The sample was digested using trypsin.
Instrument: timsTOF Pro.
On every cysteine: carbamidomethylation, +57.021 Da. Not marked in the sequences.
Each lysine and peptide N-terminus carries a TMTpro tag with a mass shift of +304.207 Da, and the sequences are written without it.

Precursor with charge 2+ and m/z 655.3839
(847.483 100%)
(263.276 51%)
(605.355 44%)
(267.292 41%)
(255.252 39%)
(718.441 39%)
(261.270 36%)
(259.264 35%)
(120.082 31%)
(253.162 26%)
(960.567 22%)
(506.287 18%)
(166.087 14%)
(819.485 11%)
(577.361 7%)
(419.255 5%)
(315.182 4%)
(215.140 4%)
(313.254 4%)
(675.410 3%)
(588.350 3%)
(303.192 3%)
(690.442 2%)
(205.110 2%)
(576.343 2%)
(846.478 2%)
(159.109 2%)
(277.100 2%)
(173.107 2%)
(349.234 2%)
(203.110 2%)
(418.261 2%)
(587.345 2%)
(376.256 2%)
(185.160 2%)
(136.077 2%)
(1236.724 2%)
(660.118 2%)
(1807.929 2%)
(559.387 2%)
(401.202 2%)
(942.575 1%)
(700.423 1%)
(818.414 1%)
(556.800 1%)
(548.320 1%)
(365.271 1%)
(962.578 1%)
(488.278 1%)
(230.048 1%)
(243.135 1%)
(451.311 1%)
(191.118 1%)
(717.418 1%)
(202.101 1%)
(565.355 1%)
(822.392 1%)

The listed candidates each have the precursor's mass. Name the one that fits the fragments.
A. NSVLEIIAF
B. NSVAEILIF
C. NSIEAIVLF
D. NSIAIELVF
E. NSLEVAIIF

(A)

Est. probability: 0.99
Interpreted peaks: 847.483 -> b5; 605.355 -> b3; 718.441 -> b4; 120.082 -> immonium F; 960.567 -> b6; 506.287 -> b2; 166.087 -> y1; 819.485 -> a5; 577.361 -> a3; 419.255 -> b1; 215.140 -> int. LE-CO; 690.442 -> a4; 587.345 -> b3-H2O; 700.423 -> b4-H2O; 488.278 -> b2-H2O; 243.135 -> int. LE